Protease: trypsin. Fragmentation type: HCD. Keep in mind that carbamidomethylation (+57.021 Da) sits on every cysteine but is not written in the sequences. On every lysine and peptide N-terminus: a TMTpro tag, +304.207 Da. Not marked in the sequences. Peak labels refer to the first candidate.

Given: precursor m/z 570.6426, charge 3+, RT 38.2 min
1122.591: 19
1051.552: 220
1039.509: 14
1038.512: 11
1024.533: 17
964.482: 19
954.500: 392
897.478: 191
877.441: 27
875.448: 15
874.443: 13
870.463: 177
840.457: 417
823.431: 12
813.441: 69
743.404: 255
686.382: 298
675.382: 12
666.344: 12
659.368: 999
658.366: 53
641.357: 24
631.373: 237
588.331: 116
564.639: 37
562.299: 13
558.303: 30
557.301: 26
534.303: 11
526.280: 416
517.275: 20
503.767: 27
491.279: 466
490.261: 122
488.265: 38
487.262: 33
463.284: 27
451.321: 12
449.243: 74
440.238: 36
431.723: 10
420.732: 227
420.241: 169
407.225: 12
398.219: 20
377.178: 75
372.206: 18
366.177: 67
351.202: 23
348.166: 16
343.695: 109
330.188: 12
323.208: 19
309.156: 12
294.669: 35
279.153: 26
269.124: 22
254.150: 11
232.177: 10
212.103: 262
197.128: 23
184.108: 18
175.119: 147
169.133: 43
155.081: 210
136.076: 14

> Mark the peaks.
175.119: y(1), 377.178: y(3), 490.261: y(4), 686.382: y(6), 343.695: y(6)^2, 743.404: y(7), 372.206: y(7)^2, 840.457: y(8), 420.732: y(8)^2, 897.478: y(9), 449.243: y(9)^2, 954.500: y(10), 1051.552: y(11), 526.280: y(11)^2, 1122.591: y(12), 420.241: b(1), 491.279: b(2), 588.331: b(3), 659.368: b(4), 813.441: b(6), 870.463: b(7), 1024.533: b(9), 823.431: y(8)-NH3, 440.238: y(9)-H2O^2, 517.275: y(11)-H2O^2, 641.357: b(4)-H2O, 463.284: a(2), 631.373: a(4), 564.639: prec-H2O^3, 155.081: PG internal, 169.133: PV-CO internal, 197.128: PV internal, 212.103: PGG internal, 254.150: GPV internal, 269.124: GGPG internal, 309.156: PGGP internal, 351.202: PGPV internal, 366.177: PGGPG internal

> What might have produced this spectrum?
DAPAPGGPGPVLSDR
How sure: very high
Other contenders: none close